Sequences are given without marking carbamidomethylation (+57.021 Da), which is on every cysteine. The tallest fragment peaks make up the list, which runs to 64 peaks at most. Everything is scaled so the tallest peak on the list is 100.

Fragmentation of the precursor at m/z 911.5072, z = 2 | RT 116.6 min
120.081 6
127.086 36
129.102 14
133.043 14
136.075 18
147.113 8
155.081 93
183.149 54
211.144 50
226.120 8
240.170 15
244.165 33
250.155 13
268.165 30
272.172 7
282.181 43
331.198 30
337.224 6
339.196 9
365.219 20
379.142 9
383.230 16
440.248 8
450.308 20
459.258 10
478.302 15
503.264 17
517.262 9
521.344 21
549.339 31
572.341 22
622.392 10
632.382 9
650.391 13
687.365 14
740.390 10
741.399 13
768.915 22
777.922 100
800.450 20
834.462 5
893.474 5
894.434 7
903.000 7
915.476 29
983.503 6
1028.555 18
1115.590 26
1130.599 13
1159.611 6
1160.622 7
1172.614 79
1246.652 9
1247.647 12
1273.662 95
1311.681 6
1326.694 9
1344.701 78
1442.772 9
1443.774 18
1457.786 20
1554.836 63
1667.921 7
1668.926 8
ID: GPLPLATGSLDLDLQSPK (90%)
PTMs: none
Molecular formula: C81H136N20O27
Calculated monoisotopic mass: 1820.9884 Da
Precursor mass error: +6.3 ppm
Order taken from the database: G1-P2
Labelled peaks:
* 127.086 = a2
* 129.102 = y1-H2O
* 147.113 = y1
* 155.081 = b2
* 183.149 = PL-CO internal
* 211.144 = PL internal
* 240.170 = a3
* 244.165 = y2
* 250.155 = b3-H2O
* 268.165 = b3
* 282.181 = PLA internal
* 331.198 = y3
* 337.224 = a4
* 365.219 = b4
* 383.230 = PLAT internal
* 440.248 = PLATG internal
* 450.308 = a5
* 459.258 = y4
* 478.302 = b5
* 521.344 = a6
* 549.339 = b6
* 572.341 = y5
* 622.392 = a7
* 632.382 = b7-H2O
* 650.391 = b7
* 687.365 = y6
* 768.915 = y15-H2O²⁺
* 777.922 = y15²⁺
* 800.450 = y7
* 834.462 = y16²⁺
* 915.476 = y8
* 1028.555 = y9
* 1115.590 = y10
* 1172.614 = y11
* 1273.662 = y12
* 1326.694 = y13-H2O
* 1344.701 = y13
* 1457.786 = y14
* 1554.836 = y15
* 1667.921 = y16
* 1668.926 = y16 iso1

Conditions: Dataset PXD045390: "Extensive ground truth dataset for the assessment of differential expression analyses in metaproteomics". The peptides result from digestion with trypsin. The spectra come from Orbitrap Exploris 480, and fragmentation was by HCD.